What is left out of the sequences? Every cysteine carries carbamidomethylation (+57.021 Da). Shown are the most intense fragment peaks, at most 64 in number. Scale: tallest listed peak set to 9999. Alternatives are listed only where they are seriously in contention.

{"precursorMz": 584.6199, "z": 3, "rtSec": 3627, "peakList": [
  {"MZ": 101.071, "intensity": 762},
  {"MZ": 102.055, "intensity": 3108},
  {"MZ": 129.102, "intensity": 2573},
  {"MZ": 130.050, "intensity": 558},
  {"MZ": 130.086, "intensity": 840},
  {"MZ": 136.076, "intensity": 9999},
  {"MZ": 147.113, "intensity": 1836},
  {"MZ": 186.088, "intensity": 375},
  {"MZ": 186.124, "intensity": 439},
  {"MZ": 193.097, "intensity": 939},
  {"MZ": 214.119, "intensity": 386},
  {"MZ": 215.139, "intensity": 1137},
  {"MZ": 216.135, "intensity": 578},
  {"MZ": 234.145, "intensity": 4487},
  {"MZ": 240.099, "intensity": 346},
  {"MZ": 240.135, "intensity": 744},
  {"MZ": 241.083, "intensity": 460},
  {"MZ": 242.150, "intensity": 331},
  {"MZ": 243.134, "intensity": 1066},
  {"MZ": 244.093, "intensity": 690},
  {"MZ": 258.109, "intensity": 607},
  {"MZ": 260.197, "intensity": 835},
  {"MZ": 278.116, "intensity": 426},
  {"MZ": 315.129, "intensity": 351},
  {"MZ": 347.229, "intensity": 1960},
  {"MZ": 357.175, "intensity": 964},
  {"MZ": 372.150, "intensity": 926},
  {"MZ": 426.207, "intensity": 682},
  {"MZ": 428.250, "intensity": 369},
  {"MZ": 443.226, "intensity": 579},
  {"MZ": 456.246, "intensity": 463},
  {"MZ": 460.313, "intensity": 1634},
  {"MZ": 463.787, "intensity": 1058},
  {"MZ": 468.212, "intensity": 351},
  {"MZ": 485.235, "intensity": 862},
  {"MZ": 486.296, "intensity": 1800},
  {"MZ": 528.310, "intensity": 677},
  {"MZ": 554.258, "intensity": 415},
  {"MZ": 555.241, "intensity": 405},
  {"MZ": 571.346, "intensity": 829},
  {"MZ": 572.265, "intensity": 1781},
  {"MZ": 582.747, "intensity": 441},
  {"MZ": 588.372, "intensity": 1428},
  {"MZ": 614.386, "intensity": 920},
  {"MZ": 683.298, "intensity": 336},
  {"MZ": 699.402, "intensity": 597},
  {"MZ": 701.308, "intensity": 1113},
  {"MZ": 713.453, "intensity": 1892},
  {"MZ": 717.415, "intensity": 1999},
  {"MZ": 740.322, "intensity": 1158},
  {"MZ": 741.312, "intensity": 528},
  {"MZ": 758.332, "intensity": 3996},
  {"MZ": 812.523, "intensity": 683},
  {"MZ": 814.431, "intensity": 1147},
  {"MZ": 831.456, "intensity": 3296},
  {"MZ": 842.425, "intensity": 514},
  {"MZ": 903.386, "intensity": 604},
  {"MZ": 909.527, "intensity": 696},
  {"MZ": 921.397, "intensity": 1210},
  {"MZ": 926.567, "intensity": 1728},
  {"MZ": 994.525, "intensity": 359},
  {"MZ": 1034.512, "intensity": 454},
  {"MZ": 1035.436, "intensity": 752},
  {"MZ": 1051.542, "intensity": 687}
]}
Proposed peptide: KEGQEEGYNEQLISK [0.99]
PTMs: none; Chemical formula: C74H118N20O29; Intensity explained: 76%; Cleavages seen: 11 of 14; Taxon: Saccharomyces cerevisiae; Neutral mass: 1750.838 Da; Specificity: one end was not made by the enzyme
What each peak is:
* 147.113 = y1 +K
* 234.145 = y2 +S
* 347.229 = y3 +I
* 460.313 = y4 +L
* 588.372 = y5 +Q
* 717.415 = y6 +E
* 831.456 = y7 +N
* 994.525 = y8 +Y
* 1051.542 = y9 +G
* 443.226 = b4
* 572.265 = b5 +E
* 701.308 = b6 +E
* 758.332 = b7 +G
* 921.397 = b8 +Y
* 1035.436 = b9 +N
* 582.747 = b10^2 +E
* 129.102 = y1-18
* 130.086 = y1-17
* 216.135 = y2-18
* 571.346 = y5-17
* 699.402 = y6-18
* 814.431 = y7-17
* 1034.512 = y9-17
* 240.135 = b2-18
* 554.258 = b5-18
* 555.241 = b5-17
* 683.298 = b6-18
* 740.322 = b7-18
* 741.312 = b7-17
* 903.386 = b8-18
* 186.088 = int. GQ
* 240.099 = int. QE-18
* 242.150 = int. QL
* 244.093 = int. NE
* 258.109 = int. QE
* 278.116 = int. YN
* 315.129 = int. EGQ
* 372.150 = int. NEQ
* 485.235 = int. NEQL
* 101.071 = imm(Q)
* 102.055 = imm(E)
* 136.076 = imm(Y)

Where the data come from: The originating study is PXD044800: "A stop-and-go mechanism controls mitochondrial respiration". The sample under study is from Saccharomyces cerevisiae. The sample: material: mitochondria. Protease for the digest: trypsin. MS used: Orbitrap Exploris 480.